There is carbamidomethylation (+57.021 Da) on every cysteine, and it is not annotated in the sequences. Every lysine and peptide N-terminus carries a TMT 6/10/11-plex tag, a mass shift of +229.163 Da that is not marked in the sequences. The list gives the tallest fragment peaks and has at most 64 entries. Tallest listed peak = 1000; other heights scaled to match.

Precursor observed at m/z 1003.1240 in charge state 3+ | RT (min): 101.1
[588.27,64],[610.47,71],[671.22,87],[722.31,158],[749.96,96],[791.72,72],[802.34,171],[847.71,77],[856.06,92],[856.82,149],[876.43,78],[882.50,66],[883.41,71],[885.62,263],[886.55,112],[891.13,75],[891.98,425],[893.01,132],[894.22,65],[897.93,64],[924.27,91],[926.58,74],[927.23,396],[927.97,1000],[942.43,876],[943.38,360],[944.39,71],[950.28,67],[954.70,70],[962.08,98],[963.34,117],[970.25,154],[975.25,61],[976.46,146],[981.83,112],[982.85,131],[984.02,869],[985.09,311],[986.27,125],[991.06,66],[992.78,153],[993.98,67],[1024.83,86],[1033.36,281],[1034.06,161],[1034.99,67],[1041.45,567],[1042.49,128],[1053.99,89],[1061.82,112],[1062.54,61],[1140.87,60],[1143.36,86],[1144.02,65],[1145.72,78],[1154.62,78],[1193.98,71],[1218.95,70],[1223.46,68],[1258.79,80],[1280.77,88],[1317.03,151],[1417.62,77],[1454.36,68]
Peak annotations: y4 (722.31); y6 +GY (942.43); y7 +V (1041.45); y8 +I (1154.62); b4 (671.22); b5 +M (802.34); b11++ (791.72); b12++ +E (856.82); b13++ +A (891.98); b14++ +A (927.23); b15++ +I (984.02); b16++ +V (1033.36); b17++ +G (1061.82); b18++ +Y (1143.36); b19++ +C (1223.46); b21++ +DA (1317.03); y6 isotope (943.38); y7 isotope (1042.49)
Candidates, best first:
- VDNLMCDGCCQEAAIVGYCDAK | highly likely, 90%
PTMs: only the fixed ones | Molecular formula: C117[13C]8H201N31[15N]2O42S5 | Calculated mass: 3006.3420 Da | Precursor mass error: +2.7 ppm | Backbone bonds with an ion: 12 of 21 | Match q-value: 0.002 | Observed mass: 3006.350 Da | Specificity: one end was not made by the enzyme | Order not shown by the fragments: V1-L4, C6-Q11, D20-A21

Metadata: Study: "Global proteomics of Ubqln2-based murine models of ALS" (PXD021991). Organisms in this study: Homo sapiens and Mus musculus. Urea lysis, reduction/alkylation, methanol-chloroform precipitation, LysC/trypsin digestion, TMT10-plex labelling, basic-pH reversed-phase fractionation (12 fractions), nanoLC C18 with SPS-MS3 on an Orbitrap Fusion. The enzyme used for digestion was trypsin. Note that fragmentation was by CID. Fragment masses are of low resolution, good to about 0.5 m/z.